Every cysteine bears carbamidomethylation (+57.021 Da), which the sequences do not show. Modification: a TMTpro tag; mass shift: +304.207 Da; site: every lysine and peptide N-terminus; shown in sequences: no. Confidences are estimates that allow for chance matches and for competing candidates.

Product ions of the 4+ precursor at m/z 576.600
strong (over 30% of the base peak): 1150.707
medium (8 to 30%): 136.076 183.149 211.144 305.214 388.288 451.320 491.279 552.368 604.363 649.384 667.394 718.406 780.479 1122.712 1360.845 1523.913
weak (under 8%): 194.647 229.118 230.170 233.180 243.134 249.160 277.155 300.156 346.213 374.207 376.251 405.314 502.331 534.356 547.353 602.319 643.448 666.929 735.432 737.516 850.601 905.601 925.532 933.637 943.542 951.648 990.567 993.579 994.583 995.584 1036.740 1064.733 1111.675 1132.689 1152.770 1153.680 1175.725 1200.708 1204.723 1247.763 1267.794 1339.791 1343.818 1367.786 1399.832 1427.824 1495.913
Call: ADLNKPLYIDTK 99%
Chemical formula: C87[13C]21H178N18[15N]6O29
Calculated monoisotopic mass: 2302.3718 Da
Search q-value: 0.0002
Measured neutral mass: 2302.371 Da
Fragment ions:
136.08	immonium Y
183.15	PL-CO internal
211.14	PL internal
229.12	DL internal
249.16	LY-CO internal
277.16	LY internal
305.21	intact tag
374.21	PLY internal
376.25	b(1)+
451.32	y(1)+
491.28	b(2)+
534.36	y(2)-H2O+
547.35	NK internal
552.37	y(2)+
602.32	PLYID internal
604.36	b(3)+
643.45	KPL internal
649.38	y(3)-H2O+
667.39	y(3)+
718.41	b(4)+
780.48	y(4)+
925.53	y(5)-H2O+
943.54	y(5)+
1122.71	a(5)+
1132.69	b(5)-H2O+
1150.71	b(5)+
1153.68	y(7)+
1247.76	b(6)+
1343.82	b(7)-NH3+
1360.85	b(7)+
1495.91	a(8)+
1523.91	b(8)+

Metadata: The biological source of the sample is Rattus norvegicus. Conditions of this sample: material: hippocampus; time: young adult (8 weeks old at start); tmt mix: ethanol gavage and water gavage rats; fraction: 10. Cleaved with trypsin. Measurements were performed with Q Exactive HF as the instrument.